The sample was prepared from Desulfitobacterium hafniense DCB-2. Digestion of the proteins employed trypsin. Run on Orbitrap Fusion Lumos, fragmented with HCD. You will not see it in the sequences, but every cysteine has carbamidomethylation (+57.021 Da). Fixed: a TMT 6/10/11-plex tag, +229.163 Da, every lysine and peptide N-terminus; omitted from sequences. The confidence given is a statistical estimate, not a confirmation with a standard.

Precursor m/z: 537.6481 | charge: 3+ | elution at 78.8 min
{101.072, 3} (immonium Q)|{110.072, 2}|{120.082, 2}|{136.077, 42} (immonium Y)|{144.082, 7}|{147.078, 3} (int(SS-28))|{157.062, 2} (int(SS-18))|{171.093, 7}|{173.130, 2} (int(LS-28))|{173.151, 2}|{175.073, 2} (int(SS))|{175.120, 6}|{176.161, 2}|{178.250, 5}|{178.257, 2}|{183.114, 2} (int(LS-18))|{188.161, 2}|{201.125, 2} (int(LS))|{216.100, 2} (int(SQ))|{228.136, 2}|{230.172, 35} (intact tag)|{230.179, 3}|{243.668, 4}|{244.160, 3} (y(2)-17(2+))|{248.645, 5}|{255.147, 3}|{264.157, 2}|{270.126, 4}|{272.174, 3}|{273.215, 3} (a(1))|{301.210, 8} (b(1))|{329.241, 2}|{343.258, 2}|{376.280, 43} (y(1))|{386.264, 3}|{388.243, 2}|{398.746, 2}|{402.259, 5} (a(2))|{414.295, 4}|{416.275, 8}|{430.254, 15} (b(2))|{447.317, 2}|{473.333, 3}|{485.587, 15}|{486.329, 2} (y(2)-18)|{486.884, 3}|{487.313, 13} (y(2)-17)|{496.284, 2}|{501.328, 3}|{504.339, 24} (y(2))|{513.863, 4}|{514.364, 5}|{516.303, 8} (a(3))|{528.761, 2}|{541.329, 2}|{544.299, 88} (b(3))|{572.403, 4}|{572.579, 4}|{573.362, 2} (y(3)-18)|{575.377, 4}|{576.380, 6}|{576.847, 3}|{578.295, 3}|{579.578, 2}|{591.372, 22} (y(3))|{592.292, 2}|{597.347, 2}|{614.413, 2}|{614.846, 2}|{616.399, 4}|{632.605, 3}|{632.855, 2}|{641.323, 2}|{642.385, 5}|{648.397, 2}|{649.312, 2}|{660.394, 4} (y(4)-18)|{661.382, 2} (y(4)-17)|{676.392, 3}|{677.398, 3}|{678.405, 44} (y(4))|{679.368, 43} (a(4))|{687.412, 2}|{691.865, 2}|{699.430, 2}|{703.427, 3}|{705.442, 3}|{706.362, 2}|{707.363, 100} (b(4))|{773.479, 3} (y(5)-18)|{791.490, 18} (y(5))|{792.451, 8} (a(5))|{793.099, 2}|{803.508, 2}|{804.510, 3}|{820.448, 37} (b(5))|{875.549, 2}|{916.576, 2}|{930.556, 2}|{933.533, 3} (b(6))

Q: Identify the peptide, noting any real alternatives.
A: AENYLLSSQK (secure, 99%)

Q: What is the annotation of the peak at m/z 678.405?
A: The signal at m/z 678.405 is annotated y(4): the last 4 residues (SSQK), charge 1+.

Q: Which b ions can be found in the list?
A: b1, b2, b3, b4, b5 and b6.

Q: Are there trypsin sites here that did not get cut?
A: No missed cleavages.